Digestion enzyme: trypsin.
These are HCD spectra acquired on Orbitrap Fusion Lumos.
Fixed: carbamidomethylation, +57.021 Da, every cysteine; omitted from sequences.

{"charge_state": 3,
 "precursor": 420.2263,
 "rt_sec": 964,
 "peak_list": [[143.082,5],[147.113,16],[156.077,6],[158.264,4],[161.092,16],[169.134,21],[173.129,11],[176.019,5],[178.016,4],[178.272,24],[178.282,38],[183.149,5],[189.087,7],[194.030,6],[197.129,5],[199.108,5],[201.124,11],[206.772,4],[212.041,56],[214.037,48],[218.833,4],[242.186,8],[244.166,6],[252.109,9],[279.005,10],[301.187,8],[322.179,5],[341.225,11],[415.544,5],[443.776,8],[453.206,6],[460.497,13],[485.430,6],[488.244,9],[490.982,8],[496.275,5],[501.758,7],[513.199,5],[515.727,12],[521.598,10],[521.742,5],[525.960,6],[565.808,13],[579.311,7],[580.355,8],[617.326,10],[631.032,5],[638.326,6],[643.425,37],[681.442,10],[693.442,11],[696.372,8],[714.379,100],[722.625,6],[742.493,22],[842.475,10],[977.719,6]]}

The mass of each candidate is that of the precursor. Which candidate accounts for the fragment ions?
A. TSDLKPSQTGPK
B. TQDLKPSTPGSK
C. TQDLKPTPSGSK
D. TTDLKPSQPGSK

TSDLKPSQTGPK, option A. The b and y ions that match come to 8 for A, 2 for B, 2 for C and 2 for D.

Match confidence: near certain
Annotated peaks:
* 147.113 = y1
* 161.092 = a2
* 189.087 = b2
* 244.166 = y2
* 301.187 = y3
* 579.311 = y11(2+)
* 617.326 = y6
* 696.372 = y7-18
* 714.379 = y7
* 842.475 = y8